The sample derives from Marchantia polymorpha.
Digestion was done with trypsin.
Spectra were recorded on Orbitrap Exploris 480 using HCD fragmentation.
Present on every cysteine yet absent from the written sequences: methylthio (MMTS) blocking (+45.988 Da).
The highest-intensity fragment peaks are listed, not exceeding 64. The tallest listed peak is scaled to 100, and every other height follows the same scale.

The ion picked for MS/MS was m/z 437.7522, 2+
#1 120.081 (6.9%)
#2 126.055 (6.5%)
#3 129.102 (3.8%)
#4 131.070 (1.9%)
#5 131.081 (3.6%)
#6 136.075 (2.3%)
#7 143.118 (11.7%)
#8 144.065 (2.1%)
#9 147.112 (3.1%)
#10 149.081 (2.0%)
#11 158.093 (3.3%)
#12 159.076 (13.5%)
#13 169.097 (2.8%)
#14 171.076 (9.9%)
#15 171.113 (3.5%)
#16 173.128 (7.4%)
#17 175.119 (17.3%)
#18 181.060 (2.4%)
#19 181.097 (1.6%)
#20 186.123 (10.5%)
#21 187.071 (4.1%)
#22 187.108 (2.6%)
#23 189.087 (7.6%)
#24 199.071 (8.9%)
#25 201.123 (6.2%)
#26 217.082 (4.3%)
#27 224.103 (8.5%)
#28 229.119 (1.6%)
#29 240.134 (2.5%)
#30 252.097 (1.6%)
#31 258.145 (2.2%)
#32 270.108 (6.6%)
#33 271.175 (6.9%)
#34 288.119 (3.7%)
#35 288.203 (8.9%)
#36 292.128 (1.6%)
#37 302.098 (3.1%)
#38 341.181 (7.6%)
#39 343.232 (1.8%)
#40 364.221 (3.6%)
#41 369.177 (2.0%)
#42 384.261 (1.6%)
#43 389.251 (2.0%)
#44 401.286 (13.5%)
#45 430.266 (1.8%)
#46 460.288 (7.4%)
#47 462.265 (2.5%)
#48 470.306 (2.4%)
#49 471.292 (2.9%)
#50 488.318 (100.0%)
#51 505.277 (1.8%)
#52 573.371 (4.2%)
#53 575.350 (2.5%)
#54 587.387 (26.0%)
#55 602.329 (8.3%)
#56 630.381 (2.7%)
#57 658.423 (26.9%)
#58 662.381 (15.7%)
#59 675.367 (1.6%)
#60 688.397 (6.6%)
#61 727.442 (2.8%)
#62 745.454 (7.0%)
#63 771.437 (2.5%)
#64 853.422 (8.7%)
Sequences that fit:
  ESAVSLIR - 0.99
Modifications: none
Theoretical neutral mass: 873.4920 Da
Precursor error: -2.4 ppm
Residues the ladder does not order: none
Peak assignments: 488.318: y4, 658.423: y6, 587.387: y5, 175.119: y1, 401.286: y3, 159.076: int(SA), 143.118: int(AV-CO), 199.071: b2-H2O, 288.203: y2, 189.087: a2, 173.128: int(SL-CO), 745.454: y7, 271.175: y2-NH3, 270.108: b3-H2O, 201.123: int(SL), 217.082: b2, 288.119: b3, 131.081: int(SA-CO), 171.113: int(AV), 158.093: y1-NH3, 471.292: y4-NH3, 727.442: y7-H2O, 169.097: int(VS-H2O), 187.108: int(VS), 240.134: int(SAV-H2O), 470.306: y4-H2O, 258.145: int(SAV), 369.177: b4-H2O, 384.261: y3-NH3